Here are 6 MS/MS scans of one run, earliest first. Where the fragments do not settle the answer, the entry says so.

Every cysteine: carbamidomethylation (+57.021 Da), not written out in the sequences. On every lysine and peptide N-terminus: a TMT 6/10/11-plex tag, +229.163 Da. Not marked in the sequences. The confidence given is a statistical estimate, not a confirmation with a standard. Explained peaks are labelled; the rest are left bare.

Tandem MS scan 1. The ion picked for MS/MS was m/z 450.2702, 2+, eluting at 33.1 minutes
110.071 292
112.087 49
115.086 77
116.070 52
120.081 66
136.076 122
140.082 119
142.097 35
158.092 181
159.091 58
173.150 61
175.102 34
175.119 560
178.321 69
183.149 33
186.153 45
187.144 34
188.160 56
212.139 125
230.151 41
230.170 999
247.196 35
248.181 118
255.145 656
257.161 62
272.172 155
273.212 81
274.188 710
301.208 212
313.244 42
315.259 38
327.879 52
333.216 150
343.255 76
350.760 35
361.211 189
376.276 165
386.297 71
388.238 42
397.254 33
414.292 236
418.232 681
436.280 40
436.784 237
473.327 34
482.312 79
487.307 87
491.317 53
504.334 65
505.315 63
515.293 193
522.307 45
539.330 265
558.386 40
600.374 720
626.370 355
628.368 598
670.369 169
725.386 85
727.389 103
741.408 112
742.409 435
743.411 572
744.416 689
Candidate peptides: no reliable match

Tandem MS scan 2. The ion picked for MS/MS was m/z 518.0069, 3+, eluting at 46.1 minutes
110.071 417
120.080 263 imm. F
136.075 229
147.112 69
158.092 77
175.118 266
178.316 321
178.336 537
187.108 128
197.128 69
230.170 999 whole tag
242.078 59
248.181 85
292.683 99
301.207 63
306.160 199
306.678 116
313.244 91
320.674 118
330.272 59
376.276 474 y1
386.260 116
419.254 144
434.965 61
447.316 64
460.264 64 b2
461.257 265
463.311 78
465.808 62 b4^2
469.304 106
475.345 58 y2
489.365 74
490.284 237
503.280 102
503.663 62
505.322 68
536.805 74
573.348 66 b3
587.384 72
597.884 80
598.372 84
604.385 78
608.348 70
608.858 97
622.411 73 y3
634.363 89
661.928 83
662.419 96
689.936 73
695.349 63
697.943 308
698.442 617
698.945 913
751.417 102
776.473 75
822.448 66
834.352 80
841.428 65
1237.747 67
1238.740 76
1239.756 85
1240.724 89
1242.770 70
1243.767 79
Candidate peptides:
1. ETLKFVK: moderate

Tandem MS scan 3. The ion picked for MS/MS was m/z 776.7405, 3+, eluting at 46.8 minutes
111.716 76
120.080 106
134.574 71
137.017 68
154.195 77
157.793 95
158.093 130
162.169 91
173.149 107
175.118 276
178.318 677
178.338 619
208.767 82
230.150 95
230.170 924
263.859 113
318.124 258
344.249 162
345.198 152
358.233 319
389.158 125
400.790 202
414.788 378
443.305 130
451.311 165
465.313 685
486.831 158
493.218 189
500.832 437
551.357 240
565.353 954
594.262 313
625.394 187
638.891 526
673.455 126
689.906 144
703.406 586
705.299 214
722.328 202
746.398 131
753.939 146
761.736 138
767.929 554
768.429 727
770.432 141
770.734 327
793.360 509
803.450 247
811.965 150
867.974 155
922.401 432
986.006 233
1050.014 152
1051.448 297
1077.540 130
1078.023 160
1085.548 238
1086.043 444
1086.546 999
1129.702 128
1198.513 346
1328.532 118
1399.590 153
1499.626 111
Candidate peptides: unidentified
Part of the spectrum fits: QKLTAEFEEAQTSACR, 3+, precursor 776.40. Ions: y1 175.118, y4 493.218, y5 594.262, y6 722.328, y7 793.360, y8 922.401, y9 1051.448, b6 1129.702, y10 1198.513

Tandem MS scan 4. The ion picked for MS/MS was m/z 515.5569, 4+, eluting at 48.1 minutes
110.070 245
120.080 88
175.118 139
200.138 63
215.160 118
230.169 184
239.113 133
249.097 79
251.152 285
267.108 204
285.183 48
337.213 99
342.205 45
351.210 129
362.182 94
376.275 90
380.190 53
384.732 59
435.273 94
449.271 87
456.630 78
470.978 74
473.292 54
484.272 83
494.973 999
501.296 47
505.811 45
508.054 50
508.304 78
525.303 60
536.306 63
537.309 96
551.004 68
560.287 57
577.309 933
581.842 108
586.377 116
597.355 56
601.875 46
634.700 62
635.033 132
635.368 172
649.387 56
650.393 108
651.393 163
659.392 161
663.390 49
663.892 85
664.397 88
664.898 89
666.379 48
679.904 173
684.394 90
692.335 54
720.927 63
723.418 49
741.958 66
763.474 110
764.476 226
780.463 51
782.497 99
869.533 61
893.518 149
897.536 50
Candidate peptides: unassigned

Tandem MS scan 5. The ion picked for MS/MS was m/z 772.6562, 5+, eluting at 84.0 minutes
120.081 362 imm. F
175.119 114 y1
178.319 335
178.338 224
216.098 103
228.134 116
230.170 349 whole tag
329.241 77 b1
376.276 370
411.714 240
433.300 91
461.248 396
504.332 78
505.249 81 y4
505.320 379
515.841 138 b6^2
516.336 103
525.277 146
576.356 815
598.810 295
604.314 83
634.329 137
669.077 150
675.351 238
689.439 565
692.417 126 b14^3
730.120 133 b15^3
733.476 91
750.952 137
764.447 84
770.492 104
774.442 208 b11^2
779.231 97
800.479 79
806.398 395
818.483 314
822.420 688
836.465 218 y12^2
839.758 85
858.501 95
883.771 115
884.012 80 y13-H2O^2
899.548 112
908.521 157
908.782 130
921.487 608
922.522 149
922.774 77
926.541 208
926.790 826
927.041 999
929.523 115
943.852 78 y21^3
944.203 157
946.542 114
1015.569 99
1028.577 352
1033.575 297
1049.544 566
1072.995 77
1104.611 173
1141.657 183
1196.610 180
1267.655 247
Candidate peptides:
1. VTSGVKPASFDKVAIPEVKEIIEGCIR: weak

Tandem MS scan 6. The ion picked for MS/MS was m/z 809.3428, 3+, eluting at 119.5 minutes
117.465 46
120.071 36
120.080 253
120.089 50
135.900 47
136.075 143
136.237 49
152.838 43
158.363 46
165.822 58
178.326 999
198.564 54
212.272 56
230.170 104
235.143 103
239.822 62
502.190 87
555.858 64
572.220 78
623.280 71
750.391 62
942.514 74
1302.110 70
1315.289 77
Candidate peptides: none found

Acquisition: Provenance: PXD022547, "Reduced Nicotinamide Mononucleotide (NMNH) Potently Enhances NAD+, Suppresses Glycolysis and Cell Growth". The biological source of the sample is Homo sapiens. Experimental condition: material: cultured cells. The protease here was trypsin. Fragment spectra were generated by HCD and measured on Orbitrap Fusion Lumos.